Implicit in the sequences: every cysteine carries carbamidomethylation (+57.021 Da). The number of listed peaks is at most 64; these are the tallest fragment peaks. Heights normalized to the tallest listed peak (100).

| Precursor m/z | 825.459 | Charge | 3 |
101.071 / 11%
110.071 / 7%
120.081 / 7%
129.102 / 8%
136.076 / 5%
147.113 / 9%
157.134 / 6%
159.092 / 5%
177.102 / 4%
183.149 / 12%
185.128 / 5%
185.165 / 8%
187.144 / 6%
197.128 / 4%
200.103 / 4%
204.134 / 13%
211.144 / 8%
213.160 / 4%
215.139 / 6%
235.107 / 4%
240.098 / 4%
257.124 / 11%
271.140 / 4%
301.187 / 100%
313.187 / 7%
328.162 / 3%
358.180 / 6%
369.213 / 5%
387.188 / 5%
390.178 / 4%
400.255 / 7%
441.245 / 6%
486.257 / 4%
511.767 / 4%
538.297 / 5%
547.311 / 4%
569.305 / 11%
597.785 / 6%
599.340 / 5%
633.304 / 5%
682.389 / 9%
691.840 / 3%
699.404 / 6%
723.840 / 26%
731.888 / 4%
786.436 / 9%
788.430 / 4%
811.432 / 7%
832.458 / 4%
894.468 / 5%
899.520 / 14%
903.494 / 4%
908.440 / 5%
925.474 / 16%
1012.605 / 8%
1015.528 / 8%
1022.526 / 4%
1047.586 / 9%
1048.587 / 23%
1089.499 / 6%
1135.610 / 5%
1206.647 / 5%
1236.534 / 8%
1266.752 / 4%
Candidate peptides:
1. AIQQQIENPLAQQILSGELVPGK, confident, 99%
Molecular formula: C109H184N30O35
Monoisotopic mass: 2473.3540 Da
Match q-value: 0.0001
Neutral mass: 2473.355 Da
Order not shown by the fragments: A1-I2, G17-L19
Ion assignments:
301.187 → y3
925.474 → b8
899.520 → y9
204.134 → y2
183.149 → int PL-28
569.305 → b5
257.124 → int QQ
101.071 → imm Q
682.389 → b6
786.436 → y8
147.113 → y1
185.165 → int LV-28
129.102 → y1-18
211.144 → int PL
1012.605 → y10
811.432 → b7
313.187 → b3
400.255 → y4
157.134 → a2
699.404 → y7
441.245 → b4
387.188 → int LSGE
1135.610 → b10
1206.647 → b11
908.440 → b8-17
538.297 → int PLAQQ
185.128 → b2
213.160 → int LV
200.103 → int AQ
197.128 → int VP
1022.526 → b9
328.162 → int AQQ

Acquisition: The sample was digested using trypsin. Instrument: Orbitrap Exploris 480; fragmentation: HCD.